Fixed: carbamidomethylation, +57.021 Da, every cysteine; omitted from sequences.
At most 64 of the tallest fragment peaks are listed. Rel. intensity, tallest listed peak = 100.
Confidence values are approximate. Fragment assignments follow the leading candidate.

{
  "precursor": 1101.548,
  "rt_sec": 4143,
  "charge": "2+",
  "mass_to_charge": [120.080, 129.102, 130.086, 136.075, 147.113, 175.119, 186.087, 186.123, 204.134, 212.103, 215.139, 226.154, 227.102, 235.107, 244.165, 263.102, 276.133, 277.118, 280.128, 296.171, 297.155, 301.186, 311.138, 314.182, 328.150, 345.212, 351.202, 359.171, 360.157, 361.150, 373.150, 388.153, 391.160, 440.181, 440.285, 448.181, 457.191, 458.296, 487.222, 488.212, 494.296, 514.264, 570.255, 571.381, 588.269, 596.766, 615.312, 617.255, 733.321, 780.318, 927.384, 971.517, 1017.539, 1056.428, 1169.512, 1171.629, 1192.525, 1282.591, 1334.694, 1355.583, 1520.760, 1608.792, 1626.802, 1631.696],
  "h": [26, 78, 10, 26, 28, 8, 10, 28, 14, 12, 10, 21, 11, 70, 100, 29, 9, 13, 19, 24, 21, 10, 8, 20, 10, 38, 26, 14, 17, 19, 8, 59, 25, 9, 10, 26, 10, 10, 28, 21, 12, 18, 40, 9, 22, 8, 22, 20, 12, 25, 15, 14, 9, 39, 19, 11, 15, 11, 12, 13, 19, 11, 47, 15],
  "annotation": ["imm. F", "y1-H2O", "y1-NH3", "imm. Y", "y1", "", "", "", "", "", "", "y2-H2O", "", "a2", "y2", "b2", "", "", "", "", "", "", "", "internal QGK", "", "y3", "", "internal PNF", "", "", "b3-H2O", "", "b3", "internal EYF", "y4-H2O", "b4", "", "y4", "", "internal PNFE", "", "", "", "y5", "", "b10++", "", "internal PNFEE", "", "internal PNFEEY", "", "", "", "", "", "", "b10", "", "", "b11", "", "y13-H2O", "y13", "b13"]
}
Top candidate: DFQGKPNFEEYFEILTPK
How sure: 0.99
Modified residues: none
Share of listed intensity explained: 53%
Order not shown by the fragments: D1-F2, P6-E10, F12-E13

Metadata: The sample is from Homo sapiens. Experimental condition: clinical group: histologically normal; time: fetal; material: heart; extract: basic reversed-phase peptide fractionation; method: basic reversed-phase fractionation, LTQ Orbitrap Elite; fraction: 25. enzyme=trypsin. MS/MS fragmentation: HCD.